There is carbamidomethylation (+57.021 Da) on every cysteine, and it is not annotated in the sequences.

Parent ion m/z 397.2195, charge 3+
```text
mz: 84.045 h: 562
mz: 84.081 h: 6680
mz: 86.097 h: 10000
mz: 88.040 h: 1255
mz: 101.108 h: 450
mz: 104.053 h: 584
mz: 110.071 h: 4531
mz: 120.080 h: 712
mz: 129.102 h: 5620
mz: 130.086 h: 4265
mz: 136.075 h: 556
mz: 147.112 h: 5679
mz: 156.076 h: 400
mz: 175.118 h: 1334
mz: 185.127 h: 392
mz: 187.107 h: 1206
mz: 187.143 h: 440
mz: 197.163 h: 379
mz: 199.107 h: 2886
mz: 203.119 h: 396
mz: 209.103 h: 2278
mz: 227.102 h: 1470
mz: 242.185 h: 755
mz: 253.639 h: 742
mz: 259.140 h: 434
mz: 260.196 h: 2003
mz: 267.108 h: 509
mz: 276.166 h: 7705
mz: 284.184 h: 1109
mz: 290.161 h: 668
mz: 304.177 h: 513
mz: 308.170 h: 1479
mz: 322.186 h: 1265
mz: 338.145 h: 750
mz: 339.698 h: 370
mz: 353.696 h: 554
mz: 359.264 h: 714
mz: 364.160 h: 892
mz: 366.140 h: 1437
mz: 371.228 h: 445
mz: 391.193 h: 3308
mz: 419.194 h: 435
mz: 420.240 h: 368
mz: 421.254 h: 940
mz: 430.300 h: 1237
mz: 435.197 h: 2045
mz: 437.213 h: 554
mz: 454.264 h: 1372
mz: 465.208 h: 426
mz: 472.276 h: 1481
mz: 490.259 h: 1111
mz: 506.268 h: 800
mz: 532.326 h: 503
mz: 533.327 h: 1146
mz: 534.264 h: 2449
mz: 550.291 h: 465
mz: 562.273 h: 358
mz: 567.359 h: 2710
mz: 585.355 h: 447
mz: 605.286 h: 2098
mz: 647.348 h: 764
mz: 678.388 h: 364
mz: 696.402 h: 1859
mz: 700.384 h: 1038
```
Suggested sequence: KLETLDVDTR
ID confidence: 99%
Close rivals: none in contention
Molecular formula: C50H88N14O19; Error: +1.4 ppm; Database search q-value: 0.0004; Taxon: Mus musculus; Precursor neutral mass: 1188.637 Da
Explained peaks:
```text
mz: 84.045 h: 562 label: Imm-E-18
mz: 84.081 h: 6680 label: Imm-K-17
mz: 86.097 h: 10000 label: Imm-L/I
mz: 88.040 h: 1255 label: Imm-D
mz: 101.108 h: 450 label: a(1)
mz: 104.053 h: 584 label: ?
mz: 110.071 h: 4531 label: ?
mz: 120.080 h: 712 label: ?
mz: 129.102 h: 5620 label: ?
mz: 130.086 h: 4265 label: ?
mz: 136.075 h: 556 label: ?
mz: 147.112 h: 5679 label: ?
mz: 156.076 h: 400 label: ?
mz: 175.118 h: 1334 label: y(1)
mz: 185.127 h: 392 label: ?
mz: 187.107 h: 1206 label: ?
mz: 187.143 h: 440 label: ?
mz: 197.163 h: 379 label: ?
mz: 199.107 h: 2886 label: ?
mz: 203.119 h: 396 label: ?
mz: 209.103 h: 2278 label: ?
mz: 227.102 h: 1470 label: ?
mz: 242.185 h: 755 label: b(2)
mz: 253.639 h: 742 label: ?
mz: 259.140 h: 434 label: y(2)-17
mz: 260.196 h: 2003 label: ?
mz: 267.108 h: 509 label: ?
mz: 276.166 h: 7705 label: y(2)
mz: 284.184 h: 1109 label: ?
mz: 290.161 h: 668 label: ?
mz: 304.177 h: 513 label: ?
mz: 308.170 h: 1479 label: ?
mz: 322.186 h: 1265 label: ?
mz: 338.145 h: 750 label: ?
mz: 339.698 h: 370 label: ?
mz: 353.696 h: 554 label: ?
mz: 359.264 h: 714 label: ?
mz: 364.160 h: 892 label: ?
mz: 366.140 h: 1437 label: ?
mz: 371.228 h: 445 label: b(3)
mz: 391.193 h: 3308 label: y(3)
mz: 419.194 h: 435 label: ?
mz: 420.240 h: 368 label: ?
mz: 421.254 h: 940 label: ?
mz: 430.300 h: 1237 label: ?
mz: 435.197 h: 2045 label: ?
mz: 437.213 h: 554 label: ?
mz: 454.264 h: 1372 label: b(4)-18
mz: 465.208 h: 426 label: ?
mz: 472.276 h: 1481 label: b(4)
mz: 490.259 h: 1111 label: y(4)
mz: 506.268 h: 800 label: ?
mz: 532.326 h: 503 label: ?
mz: 533.327 h: 1146 label: ?
mz: 534.264 h: 2449 label: ?
mz: 550.291 h: 465 label: ?
mz: 562.273 h: 358 label: ?
mz: 567.359 h: 2710 label: ?
mz: 585.355 h: 447 label: b(5)
mz: 605.286 h: 2098 label: y(5)
mz: 647.348 h: 764 label: ?
mz: 678.388 h: 364 label: ?
mz: 696.402 h: 1859 label: ?
mz: 700.384 h: 1038 label: b(6)
```

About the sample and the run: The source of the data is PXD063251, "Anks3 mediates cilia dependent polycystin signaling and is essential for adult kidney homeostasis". Sampled organism(s): Mus musculus. Sample details: strain: Pkd1 flox/flox; Pax8rtTA; TetOCre; material: primary kidney cell culture; extract: anti-Anks3 immunoprecipitate, 75 kDa gel band. Protease for the digest: trypsin. Acquisition instrument: Q Exactive Plus.